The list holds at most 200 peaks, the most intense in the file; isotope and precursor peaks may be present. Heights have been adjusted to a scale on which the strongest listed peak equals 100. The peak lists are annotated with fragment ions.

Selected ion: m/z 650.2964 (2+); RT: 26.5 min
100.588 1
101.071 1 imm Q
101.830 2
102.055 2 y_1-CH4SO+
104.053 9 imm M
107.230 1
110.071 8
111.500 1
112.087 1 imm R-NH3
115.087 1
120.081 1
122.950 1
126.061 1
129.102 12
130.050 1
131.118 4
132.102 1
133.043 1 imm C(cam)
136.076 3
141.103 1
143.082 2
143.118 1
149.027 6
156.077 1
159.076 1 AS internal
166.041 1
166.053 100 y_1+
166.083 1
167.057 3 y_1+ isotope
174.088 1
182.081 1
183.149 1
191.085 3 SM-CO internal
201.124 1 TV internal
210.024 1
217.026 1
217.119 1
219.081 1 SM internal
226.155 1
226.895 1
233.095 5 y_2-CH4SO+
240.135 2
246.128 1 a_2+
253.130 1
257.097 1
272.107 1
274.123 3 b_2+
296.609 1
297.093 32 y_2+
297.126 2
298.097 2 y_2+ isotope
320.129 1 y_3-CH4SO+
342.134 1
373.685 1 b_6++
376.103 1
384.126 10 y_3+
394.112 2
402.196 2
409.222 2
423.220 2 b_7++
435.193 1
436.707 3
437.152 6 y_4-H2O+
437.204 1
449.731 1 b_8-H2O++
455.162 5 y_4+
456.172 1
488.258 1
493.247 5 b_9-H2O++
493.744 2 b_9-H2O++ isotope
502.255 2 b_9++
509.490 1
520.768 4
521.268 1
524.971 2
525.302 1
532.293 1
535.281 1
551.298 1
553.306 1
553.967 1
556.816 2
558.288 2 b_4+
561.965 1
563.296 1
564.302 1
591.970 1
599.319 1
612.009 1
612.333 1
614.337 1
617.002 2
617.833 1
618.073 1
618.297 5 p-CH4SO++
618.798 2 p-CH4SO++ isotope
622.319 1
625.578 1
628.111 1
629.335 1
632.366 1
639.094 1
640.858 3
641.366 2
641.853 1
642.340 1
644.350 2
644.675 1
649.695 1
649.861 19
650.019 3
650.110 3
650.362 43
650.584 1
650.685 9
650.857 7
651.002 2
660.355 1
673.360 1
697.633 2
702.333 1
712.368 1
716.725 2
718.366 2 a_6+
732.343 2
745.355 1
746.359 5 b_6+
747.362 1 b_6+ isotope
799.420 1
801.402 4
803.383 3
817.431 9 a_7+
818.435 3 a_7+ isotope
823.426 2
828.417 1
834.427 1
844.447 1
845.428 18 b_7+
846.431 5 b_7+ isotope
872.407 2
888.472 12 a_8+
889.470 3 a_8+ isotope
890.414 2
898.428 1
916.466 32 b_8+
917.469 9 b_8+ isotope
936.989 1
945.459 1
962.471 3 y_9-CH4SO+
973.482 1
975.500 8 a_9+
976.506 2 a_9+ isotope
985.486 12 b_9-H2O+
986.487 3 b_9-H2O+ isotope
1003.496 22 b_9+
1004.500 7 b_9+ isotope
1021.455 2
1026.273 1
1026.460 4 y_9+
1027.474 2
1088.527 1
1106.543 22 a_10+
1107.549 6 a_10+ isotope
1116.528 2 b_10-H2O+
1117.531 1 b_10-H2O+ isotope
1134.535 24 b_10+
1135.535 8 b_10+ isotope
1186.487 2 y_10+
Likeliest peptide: IC(+57.02)QRSTVASMM(+15.99) (99%)
Modified residues: carbamidomethylation on C2 and oxidation on M11 | Monoisotopic mass: 1298.5781 Da | Precursor mass error: +0.1 ppm | Explained intensity: 63% | Bond coverage: 8 of 10 | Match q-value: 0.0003 | Precursor neutral mass: 1298.578 Da | Peptide ends: one end was not made by the enzyme | Residues whose order the peaks leave open: Q3-R4, S5-T6

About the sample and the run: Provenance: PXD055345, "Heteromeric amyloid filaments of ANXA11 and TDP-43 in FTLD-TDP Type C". The sample is from Homo sapiens. Sarkosyl-insoluble filaments were extracted from cortex of individuals with FTLD-TDP Type C and analysed by chymotryptic peptide mass spectrometry. The aim was to identify the proteins that make up the filaments, including ANXA11 together with TDP-43. Runs are STAGE-tip peptide fractions from two individuals. Experimental condition: material: prefrontal cortex, sarkosyl-insoluble filament extract; clinical group: FTLD-TDP type C; extract: sarkosyl-insoluble, chymotrypsin digest; fraction: 3. Digestion protease: chymotrypsin. The fragmentation method was HCD, and the measurements were made on Q Exactive Plus.